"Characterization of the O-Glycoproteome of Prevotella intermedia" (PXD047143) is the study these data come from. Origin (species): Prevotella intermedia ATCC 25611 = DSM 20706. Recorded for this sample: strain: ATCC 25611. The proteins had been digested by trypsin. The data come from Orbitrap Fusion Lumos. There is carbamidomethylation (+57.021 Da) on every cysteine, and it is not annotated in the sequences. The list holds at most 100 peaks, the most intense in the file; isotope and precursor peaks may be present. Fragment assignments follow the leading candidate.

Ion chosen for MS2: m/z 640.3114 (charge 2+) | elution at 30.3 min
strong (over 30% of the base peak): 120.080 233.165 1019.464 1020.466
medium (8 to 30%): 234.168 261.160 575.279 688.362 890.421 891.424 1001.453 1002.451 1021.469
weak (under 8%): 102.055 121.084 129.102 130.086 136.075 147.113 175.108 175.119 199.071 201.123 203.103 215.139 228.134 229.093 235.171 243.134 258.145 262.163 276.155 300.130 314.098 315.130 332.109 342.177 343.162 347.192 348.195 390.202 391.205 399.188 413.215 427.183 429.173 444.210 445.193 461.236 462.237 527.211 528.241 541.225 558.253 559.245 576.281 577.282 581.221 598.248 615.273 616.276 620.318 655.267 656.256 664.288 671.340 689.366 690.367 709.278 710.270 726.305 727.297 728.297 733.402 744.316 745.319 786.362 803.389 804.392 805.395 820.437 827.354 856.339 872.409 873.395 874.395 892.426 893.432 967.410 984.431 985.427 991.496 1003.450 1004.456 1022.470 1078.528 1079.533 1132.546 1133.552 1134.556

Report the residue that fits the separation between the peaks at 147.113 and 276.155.
Delta = 129.042; match: glutamate (E) (residue mass 129.043).

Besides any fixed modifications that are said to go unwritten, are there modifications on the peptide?
No, there is none to report.

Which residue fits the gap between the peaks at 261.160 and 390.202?
Subtraction gives 129.042, which matches the residue mass of glutamate (E) (129.043).

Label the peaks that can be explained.
102.055 [immonium E]; 120.080 [immonium F]; 121.084 [immonium F iso1]; 129.102 [y1-H2O]; 130.086 [y1-NH3]; 147.113 [y1]; 215.139 [internal IE-CO]; 228.134 [internal LN]; 229.093 [internal NN]; 233.165 [a2]; 234.168 [a2 iso1]; 235.171 [a2 iso2]; 243.134 [internal IE]; 258.145 [y2-H2O]; 261.160 [b2]; 262.163 [b2 iso1]; 276.155 [y2]; 300.130 [internal NNA]; 314.098 [internal ESD-H2O]; 315.130 [internal NAE]; 332.109 [internal ESD]; 342.177 [internal LNN]; 343.162 [internal DLN]; 347.192 [y3]; 348.195 [y3 iso1]; 390.202 [b3]; 391.205 [b3 iso1]; 413.215 [internal LNNA]; 429.173 [internal NNAE]; 444.210 [y4-NH3]; 445.193 [internal IESD]; 461.236 [y4]; 462.237 [y4 iso1]; 558.253 [y5-NH3]; 575.279 [y5]; 576.281 [y5 iso1]; 577.282 [y5 iso2]; 671.340 [y6-NH3]; 688.362 [y6]; 689.366 [y6 iso1]; 690.367 [y6 iso2]; 786.362 [y7-NH3]; 803.389 [y7]; 804.392 [y7 iso1]; 805.395 [y7 iso2]; 872.409 [y8-H2O]; 873.395 [y8-NH3]; 874.395 [y8-NH3 iso1]; 890.421 [y8]; 891.424 [y8 iso1]; 892.426 [y8 iso2]; 893.432 [y8 iso3]; 1001.453 [y9-H2O]; 1002.451 [y9-H2O iso1]; 1003.450 [y9-H2O iso2]; 1004.456 [y9-H2O iso3]; 1019.464 [y9]; 1020.466 [y9 iso1]; 1021.469 [y9 iso2]; 1022.470 [y9 iso3]; 1132.546 [y10]; 1133.552 [y10 iso1]; 1134.556 [y10 iso2]

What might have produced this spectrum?
FIESDLNNAEK
Confidence: 99%
Probably co-isolated: TTSGNSITNMVR, 2+, precursor 640.82. Ions: 175.119 [y1]; 203.103 [b2]; 620.318 [y5]; 733.402 [y6]; 820.437 [y7]; 991.496 [y9]; 1078.528 [y10]